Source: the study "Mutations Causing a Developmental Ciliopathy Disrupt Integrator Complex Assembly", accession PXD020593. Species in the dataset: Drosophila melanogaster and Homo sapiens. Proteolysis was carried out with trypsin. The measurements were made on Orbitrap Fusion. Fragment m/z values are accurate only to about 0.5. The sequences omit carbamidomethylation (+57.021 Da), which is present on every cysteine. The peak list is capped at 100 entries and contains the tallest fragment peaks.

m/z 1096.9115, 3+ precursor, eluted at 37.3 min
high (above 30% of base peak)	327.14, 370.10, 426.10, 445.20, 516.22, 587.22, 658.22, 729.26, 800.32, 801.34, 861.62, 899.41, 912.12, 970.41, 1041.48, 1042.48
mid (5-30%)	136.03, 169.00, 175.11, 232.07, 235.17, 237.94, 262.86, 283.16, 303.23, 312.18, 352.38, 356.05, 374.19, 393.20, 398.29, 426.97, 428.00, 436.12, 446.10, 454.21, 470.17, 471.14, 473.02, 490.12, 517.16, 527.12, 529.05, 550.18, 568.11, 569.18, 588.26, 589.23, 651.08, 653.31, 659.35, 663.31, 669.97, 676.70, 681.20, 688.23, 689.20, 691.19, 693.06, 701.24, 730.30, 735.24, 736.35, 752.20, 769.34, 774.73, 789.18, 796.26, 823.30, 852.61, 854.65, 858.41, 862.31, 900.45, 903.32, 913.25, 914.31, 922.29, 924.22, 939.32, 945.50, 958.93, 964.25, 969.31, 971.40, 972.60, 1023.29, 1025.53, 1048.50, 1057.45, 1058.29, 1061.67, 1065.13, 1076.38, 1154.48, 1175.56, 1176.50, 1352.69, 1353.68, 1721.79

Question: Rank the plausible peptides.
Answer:
1. YVPSAAVTSSLVQYTPANSPTIAAVAAAAAAAAGR (0.99)

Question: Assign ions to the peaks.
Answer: 175.11 = y1, 232.07 = y2, 303.23 = y3, 374.19 = y4, 445.20 = y5, 516.22 = y6, 587.22 = y7, 658.22 = y8, 729.26 = y9, 800.32 = y10, 899.41 = y11, 970.41 = y12, 1041.48 = y13, 1154.48 = y14, 1352.69 = y16, 1721.79 = y20, 861.62 = y20 2+, 912.12 = y21 2+, 1057.45 = y23 2+, 688.23 = b7, 1076.38 = b11, 1175.56 = b12, 858.41 = b9-H2O, 1048.50 = a11 or y23-H2O 2+, 136.03 = imm. Y, 446.10 = y5 isotope, 517.16 = y6 isotope, 588.26 = y7 isotope, 659.35 = y8 isotope, 689.20 = b7 isotope, 730.30 = y9 isotope, 801.34 = y10 isotope, 900.45 = y11 isotope, 971.40 = y12 isotope, 1042.48 = y13 isotope, 1176.50 = b12 isotope, 1353.68 = y16 isotope

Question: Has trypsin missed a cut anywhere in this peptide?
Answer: No.

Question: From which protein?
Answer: RNA helicase (mahe, Q9W3M7, Drosophila melanogaster), residues 844 to 878.

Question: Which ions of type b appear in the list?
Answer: b7, b11 and b12.